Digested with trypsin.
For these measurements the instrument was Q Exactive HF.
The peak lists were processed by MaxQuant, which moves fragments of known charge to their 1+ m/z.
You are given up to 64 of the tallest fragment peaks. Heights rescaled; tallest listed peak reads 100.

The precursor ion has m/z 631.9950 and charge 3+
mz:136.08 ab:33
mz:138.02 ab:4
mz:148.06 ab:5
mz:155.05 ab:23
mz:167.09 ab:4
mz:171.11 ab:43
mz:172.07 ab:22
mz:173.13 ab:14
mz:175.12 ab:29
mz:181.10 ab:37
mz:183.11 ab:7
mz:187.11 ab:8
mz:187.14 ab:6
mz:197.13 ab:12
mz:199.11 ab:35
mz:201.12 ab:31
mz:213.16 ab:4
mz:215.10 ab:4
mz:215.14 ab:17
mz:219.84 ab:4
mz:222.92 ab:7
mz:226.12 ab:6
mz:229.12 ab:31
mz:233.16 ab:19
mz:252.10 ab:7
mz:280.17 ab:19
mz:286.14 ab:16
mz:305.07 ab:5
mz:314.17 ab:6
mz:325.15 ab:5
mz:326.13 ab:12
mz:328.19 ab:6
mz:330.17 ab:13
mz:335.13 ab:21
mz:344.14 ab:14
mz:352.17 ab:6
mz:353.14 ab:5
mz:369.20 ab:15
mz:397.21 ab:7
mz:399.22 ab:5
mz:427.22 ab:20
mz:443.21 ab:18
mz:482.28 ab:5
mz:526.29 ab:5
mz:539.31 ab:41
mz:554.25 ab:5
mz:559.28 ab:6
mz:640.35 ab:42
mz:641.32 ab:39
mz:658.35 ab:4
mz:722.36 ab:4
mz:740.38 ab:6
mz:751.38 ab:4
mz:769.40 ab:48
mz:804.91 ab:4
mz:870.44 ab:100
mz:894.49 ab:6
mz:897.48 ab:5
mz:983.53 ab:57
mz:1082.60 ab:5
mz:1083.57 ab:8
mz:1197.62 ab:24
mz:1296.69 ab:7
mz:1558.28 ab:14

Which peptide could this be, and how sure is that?
- GNPTVEVDVLTETGLH[+57.0215]R (0.90)

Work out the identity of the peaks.
y1+ 175.12, y2+ 369.20, y3+ 482.28, y4+ 539.31, y5+ 640.35, y6+ 769.40, y7+ 870.44, y8+ 983.53, y9+ 1082.60, y10+ 1197.62, y11+ 1296.69, b2+ 172.07, y6-H2O+ 751.38, y14-NH3++ 804.91, b2-NH3+ 155.05, b3-NH3+ 252.10, b4-H2O+ 352.17, b4-NH3+ 353.14, GL internal 171.11, TV-CO internal 173.13, PT-H2O internal 181.10, TV-H2O internal 183.11, VD-CO internal 187.11, LT-CO internal 187.14, LT-H2O internal 197.13, PT internal 199.11, TV internal 201.12, VL internal 213.16, VD internal 215.10, LT internal 215.14, VE internal 229.12, VDV internal 314.17, EVD-H2O internal 326.13, VEV internal 328.19, TVE internal 330.17, EVD internal 344.14, PTVE internal 427.22, VEVD internal 443.21, PTVEV internal 526.29

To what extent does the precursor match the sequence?
Calculation gives m/z 631.9937, hence an error of +2.1 ppm.

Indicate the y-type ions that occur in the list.
y1, y2, y3, y4, y5, y6, y7, y8, y9, y10 and y11.